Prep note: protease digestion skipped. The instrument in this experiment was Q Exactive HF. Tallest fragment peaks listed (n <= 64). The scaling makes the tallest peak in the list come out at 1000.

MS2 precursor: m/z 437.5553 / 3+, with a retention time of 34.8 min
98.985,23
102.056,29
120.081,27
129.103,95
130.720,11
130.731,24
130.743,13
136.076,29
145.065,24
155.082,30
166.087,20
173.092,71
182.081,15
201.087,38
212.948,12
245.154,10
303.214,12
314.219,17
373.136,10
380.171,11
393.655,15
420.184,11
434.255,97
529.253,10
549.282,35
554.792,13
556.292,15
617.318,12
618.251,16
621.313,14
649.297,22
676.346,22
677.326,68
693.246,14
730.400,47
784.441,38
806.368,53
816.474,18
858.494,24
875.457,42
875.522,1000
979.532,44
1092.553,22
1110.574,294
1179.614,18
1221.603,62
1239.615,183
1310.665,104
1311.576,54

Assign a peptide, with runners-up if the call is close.
AEYREIDKRM 0.99

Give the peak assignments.
434.255  y3
549.282  y4
1110.574  y8
1239.615  y9
201.087  b2
649.297  b5
1221.603  y9-H2O
173.092  a2
102.056  imm E
136.076  imm Y

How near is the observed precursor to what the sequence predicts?
The theoretical value, m/z 437.5556, yields a relative error of -0.6 ppm.

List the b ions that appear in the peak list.
b2 and b5.

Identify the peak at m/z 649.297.
What appears at m/z 649.297 is b5, namely the first 5 residues (AEYRE), charge 1+.

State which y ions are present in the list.
y3, y4, y8 and y9.